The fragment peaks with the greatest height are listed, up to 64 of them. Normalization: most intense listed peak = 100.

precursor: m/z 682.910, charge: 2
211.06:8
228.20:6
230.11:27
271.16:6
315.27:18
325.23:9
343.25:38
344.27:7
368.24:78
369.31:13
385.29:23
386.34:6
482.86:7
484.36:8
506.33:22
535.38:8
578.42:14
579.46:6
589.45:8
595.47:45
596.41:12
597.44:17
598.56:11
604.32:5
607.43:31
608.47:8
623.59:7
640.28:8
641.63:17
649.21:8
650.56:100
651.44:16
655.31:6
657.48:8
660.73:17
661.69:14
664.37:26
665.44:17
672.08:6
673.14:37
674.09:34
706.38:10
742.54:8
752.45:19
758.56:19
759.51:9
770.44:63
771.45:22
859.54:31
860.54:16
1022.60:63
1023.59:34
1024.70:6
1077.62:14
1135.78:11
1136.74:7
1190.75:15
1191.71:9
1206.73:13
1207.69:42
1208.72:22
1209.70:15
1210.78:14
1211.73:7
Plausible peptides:
  [TMT6plex]-LYTYPPLLR (prob. 99%)
Elemental formula: C64[13C]4H106N13[15N]O15
Theoretical neutral mass: 1363.8067 Da
Explained intensity: 42%
Bond coverage: 6 of 8
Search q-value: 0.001
From protein: Sugar fermentation stimulation protein homolog (sfsA, Q31LJ9)
Peak assignments: y2-NH3 = 271.16 | a1 = 315.27 | b1 = 343.25 | b2 = 506.33 | y5-NH3 = 578.42 | b3-H2O = 589.45 | y5 = 595.47 | y5 M+1 = 596.41 | b3 = 607.43 | b3 M+1 = 608.47 | b4-H2O = 752.45 | y6 = 758.56 | y6 M+1 = 759.51 | b4 = 770.44 | b4 M+1 = 771.45 | y7 = 859.54 | y7 M+1 = 860.54 | y8 = 1022.60 | y8 M+1 = 1023.59 | b7 = 1077.62 | b8 = 1190.75 | b8 M+1 = 1191.71

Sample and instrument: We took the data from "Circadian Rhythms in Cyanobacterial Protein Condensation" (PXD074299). Origin (species): Synechococcus elongatus PCC 7942 = FACHB-805. Experimental condition: strain: PCC 7942; time: dusk; extract: soluble supernatant fraction. Enzyme used for proteolysis: trypsin. The peptide ions were fragmented by CID; the mass spectrometer was Orbitrap Fusion Lumos. Fragment tolerance: 0.5 m/z.